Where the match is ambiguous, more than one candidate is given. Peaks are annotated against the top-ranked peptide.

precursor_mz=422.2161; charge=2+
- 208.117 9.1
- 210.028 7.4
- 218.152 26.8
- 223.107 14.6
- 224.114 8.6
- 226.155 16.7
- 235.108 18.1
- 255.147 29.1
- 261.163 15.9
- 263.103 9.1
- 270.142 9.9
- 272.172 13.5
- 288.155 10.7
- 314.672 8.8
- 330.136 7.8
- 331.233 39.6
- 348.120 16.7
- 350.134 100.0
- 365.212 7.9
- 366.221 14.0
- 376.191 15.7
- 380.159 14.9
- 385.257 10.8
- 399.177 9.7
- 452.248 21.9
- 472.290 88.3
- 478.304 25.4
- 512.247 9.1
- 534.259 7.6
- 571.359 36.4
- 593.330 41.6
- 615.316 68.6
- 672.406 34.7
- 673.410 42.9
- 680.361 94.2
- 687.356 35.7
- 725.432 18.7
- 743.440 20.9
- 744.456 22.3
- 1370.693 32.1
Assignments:
- 218.152: y2
- 331.233: y3
- 478.304: y4
- 593.330: y5
- 680.361: y6
- 348.120: b3-H2O
- 223.107: a2
- 350.134: internal SDF
Sequences that fit: {"YSDFLAK": "almost certain, 99%"}
Modifications: none; Molecular formula: C40H58N8O12; Monoisotopic mass: 842.4174 Da; Mass error: +0.3 ppm; Matched intensity: 35%; Bonds covered: 5 of 6; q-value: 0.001; Protein match: Altered inheritance of mitochondria protein 23, mitochondrial (AIM23, P47015); Organism: Saccharomyces cerevisiae

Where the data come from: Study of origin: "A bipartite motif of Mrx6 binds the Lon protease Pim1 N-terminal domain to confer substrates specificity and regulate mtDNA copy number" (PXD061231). In terms of species, the sample is from Saccharomyces cerevisiae. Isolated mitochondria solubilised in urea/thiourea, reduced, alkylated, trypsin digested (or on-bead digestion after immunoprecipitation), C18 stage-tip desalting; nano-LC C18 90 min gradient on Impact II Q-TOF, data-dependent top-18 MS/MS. Experimental condition: material: mitochondria. Proteins were cut into peptides with trypsin. Data acquired on impact II. Charge deconvolution was applied to those fragments whose charge was readable.